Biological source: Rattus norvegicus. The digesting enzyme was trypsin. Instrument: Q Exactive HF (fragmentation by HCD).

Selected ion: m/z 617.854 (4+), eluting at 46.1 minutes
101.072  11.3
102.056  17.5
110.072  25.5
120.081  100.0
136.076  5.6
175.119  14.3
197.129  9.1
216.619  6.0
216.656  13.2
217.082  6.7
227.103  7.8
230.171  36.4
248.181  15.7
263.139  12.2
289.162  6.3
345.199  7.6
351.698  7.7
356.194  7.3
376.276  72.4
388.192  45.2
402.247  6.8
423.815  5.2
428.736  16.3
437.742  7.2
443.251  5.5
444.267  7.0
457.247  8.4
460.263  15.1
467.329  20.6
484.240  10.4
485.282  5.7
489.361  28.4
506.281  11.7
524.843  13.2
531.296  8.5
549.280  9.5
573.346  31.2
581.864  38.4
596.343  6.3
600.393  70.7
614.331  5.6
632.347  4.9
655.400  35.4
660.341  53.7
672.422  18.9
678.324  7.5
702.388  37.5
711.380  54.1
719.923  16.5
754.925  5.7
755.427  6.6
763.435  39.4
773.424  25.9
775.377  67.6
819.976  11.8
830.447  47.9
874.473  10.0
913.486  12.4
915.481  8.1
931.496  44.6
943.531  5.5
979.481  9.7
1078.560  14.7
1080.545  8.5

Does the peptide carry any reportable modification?
Yes, this peptide has a TMT 6/10/11-plex tag on the N-terminus, a TMT 6/10/11-plex tag on K14 and a TMT 6/10/11-plex tag on K15.

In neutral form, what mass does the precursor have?
Applying (m/z − 1.00728) × 4 yields 2467.387 Da.

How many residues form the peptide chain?
15 amino acid residues.

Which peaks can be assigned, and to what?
[(101.072, "immonium Q"), (102.056, "immonium E"), (120.081, "immonium F"), (230.171, "cleaved tag"), (376.276, "y(1)"), (423.815, "y(3) 2+"), (460.263, "b(2)"), (467.329, "y(4) 2+"), (524.843, "y(5) 2+"), (573.346, "b(3)"), (581.864, "y(6) 2+"), (655.400, "y(7) 2+"), (702.388, "b(4)"), (719.923, "y(8) 2+"), (754.925, "y(9)-NH3 2+"), (755.427, "y(9)-NH3 2+ M+1"), (763.435, "y(9) 2+"), (819.976, "y(10) 2+"), (830.447, "b(5)"), (943.531, "b(6)")]

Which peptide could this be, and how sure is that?
(+229.16)-ETLEQLSEFNDSLK(+229.16)K(+229.16)
Probability: 0.95

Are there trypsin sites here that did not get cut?
Yes; the enzyme missed 1, after K14.